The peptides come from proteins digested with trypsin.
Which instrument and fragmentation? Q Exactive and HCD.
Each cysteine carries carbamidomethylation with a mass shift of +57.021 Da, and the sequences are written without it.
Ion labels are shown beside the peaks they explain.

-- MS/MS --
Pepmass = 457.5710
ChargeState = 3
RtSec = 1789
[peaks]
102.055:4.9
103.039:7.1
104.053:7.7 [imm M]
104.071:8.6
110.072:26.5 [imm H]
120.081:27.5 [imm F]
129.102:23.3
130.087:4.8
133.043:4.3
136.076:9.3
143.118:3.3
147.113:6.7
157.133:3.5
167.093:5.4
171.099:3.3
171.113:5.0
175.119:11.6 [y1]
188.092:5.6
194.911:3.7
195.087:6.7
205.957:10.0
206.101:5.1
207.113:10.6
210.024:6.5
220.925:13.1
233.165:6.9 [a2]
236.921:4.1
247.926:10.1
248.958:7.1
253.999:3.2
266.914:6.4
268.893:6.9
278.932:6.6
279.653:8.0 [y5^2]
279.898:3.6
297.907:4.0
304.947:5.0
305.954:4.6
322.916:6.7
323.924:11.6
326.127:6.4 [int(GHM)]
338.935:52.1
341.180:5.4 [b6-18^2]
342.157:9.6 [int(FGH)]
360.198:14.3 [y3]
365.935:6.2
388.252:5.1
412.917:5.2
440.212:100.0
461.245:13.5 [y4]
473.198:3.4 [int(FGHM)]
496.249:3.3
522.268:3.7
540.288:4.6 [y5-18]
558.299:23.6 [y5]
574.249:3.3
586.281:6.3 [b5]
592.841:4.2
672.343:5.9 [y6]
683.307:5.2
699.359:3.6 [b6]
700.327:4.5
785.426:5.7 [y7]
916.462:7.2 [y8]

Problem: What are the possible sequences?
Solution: IFGHMLNPTGQR
Reliability: confident, 99%

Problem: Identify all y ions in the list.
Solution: y1, y3, y4, y5, y6, y7 and y8.

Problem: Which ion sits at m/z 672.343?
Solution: m/z 672.343: y6, the last 6 residues (NPTGQR), charge 1+.

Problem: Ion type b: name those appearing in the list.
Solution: b5 and b6.

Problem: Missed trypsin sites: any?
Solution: Count: 0.